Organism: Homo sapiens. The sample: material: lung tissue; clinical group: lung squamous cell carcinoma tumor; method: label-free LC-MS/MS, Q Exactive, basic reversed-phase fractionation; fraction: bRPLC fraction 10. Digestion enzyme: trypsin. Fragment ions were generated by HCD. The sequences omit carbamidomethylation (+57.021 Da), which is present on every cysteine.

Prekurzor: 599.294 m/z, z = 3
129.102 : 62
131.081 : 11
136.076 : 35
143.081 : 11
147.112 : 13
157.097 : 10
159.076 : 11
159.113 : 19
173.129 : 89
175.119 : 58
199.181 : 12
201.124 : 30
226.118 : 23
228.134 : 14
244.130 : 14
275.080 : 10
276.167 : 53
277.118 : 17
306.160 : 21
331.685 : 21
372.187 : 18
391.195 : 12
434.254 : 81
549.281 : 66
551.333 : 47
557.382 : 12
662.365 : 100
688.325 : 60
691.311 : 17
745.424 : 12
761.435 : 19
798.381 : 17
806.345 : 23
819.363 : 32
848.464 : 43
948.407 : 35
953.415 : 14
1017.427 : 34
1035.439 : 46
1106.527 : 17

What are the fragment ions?
175.119: y1 +R | 306.160: y2 +M | 434.254: y3 +K | 549.281: y4 +D | 662.365: y5 +L | 331.685: y5++ | 761.435: y6 +V | 848.464: y7 +S | 798.381: y13++ | 201.124: b2 +SL | 688.325: b6 | 819.363: b7 +M | 948.407: b8 +E | 1035.439: b9 +S | 1017.427: b9-H2O | 173.129: a2 | 244.130: DK internal

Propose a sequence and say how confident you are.
SLSREDMESVLDKMR, 99%

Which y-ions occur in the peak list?
y1, y2, y3, y4, y5, y6, y7 and y13.

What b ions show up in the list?
b2, b6, b7, b8 and b9.

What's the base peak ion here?
The signal at m/z 662.365 corresponds to y5, namely the last 5 residues (LDKMR), charge 1+.